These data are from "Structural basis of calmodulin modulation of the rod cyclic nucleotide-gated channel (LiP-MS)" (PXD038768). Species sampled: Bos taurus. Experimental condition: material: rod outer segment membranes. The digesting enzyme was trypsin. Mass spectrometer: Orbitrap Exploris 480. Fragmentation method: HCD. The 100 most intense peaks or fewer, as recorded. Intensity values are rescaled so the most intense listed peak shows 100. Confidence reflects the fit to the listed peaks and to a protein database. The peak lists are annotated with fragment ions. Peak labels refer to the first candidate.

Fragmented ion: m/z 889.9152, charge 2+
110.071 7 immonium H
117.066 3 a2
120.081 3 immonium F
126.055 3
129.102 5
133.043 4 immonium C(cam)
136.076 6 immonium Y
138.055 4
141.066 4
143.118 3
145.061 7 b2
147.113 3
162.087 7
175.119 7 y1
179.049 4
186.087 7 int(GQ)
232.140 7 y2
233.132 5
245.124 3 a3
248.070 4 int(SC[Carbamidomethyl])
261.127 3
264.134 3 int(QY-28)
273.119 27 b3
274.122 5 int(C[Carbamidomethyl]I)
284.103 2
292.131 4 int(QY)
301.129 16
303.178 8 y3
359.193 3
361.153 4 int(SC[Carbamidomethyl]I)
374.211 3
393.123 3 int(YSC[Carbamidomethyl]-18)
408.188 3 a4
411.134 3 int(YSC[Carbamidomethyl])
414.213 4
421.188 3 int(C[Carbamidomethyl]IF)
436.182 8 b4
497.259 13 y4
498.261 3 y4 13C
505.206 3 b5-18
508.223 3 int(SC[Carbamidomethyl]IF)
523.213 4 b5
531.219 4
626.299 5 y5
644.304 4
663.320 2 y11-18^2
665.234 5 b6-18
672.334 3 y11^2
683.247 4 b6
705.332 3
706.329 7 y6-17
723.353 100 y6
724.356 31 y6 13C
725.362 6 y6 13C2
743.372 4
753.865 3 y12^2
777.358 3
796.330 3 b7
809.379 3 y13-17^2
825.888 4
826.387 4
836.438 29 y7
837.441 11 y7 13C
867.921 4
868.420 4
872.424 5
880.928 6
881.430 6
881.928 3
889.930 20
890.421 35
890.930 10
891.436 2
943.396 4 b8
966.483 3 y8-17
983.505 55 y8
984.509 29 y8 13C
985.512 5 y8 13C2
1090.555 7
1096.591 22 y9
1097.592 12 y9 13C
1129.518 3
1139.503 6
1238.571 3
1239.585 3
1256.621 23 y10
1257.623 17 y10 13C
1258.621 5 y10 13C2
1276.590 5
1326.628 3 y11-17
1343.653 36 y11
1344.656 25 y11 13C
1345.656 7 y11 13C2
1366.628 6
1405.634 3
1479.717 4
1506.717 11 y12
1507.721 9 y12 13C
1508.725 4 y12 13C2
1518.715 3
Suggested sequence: SGQYSC[Carbamidomethyl]IFLPEH[Carbamidomethyl]AGR (prob. 90%)
Chemical formula: C77H115N23O24S | Monoisotopic mass: 1777.8206 Da | Precursor error: -2.7 ppm | Matched intensity: 73% | Bonds covered: 13 of 14 | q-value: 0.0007 | Species: Bos taurus | Observed mass: 1777.816 Da | Order not shown by the fragments: S1-G2